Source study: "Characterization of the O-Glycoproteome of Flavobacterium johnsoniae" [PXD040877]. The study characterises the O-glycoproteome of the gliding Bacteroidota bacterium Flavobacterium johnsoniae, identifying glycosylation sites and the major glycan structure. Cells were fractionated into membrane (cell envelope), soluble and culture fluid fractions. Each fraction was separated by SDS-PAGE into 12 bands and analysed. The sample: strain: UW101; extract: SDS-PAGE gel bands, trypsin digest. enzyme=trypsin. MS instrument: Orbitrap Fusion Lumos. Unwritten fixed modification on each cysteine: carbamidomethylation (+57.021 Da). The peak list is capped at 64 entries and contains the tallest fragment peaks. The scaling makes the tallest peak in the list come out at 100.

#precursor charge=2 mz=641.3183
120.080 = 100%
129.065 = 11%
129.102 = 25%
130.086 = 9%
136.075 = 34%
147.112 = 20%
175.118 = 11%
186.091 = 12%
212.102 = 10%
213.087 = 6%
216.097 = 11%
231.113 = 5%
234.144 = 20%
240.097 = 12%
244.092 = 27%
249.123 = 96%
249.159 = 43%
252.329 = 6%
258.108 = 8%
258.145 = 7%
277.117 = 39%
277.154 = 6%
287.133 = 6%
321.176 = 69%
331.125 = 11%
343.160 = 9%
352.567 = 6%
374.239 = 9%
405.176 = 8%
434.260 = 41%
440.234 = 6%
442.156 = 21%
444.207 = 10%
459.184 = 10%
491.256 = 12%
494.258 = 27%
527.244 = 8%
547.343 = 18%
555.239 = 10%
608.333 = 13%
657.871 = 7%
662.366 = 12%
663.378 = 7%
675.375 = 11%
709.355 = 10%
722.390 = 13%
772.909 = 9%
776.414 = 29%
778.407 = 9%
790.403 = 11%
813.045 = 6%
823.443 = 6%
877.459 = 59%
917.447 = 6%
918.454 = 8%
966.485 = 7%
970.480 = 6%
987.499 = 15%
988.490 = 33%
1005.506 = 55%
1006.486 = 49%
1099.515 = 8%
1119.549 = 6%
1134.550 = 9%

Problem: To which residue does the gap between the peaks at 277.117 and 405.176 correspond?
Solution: That is a gap of 128.059, so it matches glutamine (Q) (residue mass 128.059).

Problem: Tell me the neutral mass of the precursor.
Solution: 1280.622 Da, which is the difference m/z − 1.00728 multiplied by 2.

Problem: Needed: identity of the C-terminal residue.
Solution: Lysine [K].

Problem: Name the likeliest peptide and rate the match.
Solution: FEQTNDIISSK
Match confidence: confident, 99%

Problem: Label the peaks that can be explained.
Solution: 120.080 -> immonium F; 129.102 -> y_1-H2O; 130.086 -> y_1-NH3; 147.112 -> y_1; 216.097 -> int(TN); 234.144 -> y_2; 240.097 -> int(EQ-H2O); 249.123 -> a_2; 258.108 -> int(EQ); 277.117 -> b_2; 321.176 -> y_3; 331.125 -> int(TND); 343.160 -> int(NDI); 405.176 -> b_3; 434.260 -> y_4; 444.207 -> int(TNDI); 459.184 -> int(QTND); 494.258 -> y_9-H2O^2; 547.343 -> y_5; 662.366 -> y_6; 776.414 -> y_7; 877.459 -> y_8; 987.499 -> y_9-H2O; 988.490 -> y_9-NH3; 1134.550 -> y_10

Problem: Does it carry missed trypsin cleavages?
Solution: Missed sites: 0.

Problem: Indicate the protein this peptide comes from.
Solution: PorV/PorQ family protein (Fjoh_0288, A5FN94), residues 232 to 242.

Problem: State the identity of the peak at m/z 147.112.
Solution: The ion y_1 accounts for m/z 147.112: the last residue (K), charge 1+.

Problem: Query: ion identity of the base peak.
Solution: The ion immonium F gives the peak at m/z 120.080; it corresponds to the immonium ion of phenylalanine.